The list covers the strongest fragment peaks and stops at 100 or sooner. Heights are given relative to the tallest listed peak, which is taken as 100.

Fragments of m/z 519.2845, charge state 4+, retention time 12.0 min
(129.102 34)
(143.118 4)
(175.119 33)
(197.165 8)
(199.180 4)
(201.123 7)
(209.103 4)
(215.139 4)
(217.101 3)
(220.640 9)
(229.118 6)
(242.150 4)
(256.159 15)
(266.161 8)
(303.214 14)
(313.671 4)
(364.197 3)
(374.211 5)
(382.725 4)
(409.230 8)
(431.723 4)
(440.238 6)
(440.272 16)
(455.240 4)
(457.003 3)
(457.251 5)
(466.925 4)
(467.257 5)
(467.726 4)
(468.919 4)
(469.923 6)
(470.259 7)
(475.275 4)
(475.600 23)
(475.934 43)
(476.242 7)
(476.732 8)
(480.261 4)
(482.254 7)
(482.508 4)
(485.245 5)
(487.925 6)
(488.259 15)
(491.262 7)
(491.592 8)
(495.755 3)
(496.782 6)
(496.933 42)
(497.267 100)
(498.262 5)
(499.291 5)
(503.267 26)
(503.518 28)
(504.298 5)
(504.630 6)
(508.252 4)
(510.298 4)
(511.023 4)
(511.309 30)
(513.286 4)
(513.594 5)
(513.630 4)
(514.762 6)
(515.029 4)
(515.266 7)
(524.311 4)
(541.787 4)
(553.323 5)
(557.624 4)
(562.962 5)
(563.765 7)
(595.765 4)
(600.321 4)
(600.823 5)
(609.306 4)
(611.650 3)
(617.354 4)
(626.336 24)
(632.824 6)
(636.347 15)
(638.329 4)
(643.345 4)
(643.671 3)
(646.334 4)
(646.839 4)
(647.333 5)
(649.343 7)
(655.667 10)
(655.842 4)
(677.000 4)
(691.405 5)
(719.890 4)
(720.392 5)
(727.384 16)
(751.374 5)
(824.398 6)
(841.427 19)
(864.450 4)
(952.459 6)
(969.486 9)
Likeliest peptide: KLEQHKDLLQNTDAHKR
Reliability: very high
Could also be: none in contention
Mods: none | Monoisotopic mass: 2073.1079 Da | Error: +0.5 ppm | Species: Homo sapiens | Order taken from the database: E3-Q4
Labelled peaks:
y1 175.119
y3²⁺ 220.640
y4²⁺ 256.159
y2 303.214
y5²⁺ 313.671
y6²⁺ 364.197
b6-NH3²⁺ 374.211
b6²⁺ 382.725
b7-NH3²⁺ 431.723
b7²⁺ 440.238
y3 440.272
int(DLLQ) 470.259
y8-H2O²⁺ 476.242
y8-NH3²⁺ 476.732
y12³⁺ 480.261
y8²⁺ 485.245
b8²⁺ 496.782
b4 499.291
int(LEQH) 508.252
y4 511.309
prec-NH3⁴⁺ 515.029
y9²⁺ 541.787
b9²⁺ 553.323
y5-NH3 609.306
y15³⁺ 611.650
b10²⁺ 617.354
y5 626.336
b5 636.347
y11-H2O²⁺ 646.839
y11-NH3²⁺ 647.333
y16³⁺ 649.343
y11²⁺ 655.842
y12²⁺ 719.890
y12²⁺ M+1 720.392
y6 727.384
y7-NH3 824.398
y7 841.427
y8-NH3 952.459
y8 969.486

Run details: In terms of species, the sample is from Homo sapiens. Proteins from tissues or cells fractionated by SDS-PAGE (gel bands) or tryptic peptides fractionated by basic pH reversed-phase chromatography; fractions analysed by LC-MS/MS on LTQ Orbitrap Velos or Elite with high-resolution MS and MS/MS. The sample: clinical group: histologically normal; time: adult; material: natural killer cells; extract: basic reversed-phase peptide fractionation; method: basic reversed-phase fractionation, LTQ Orbitrap Elite; fraction: 26. Protease: trypsin. Fragmented using HCD.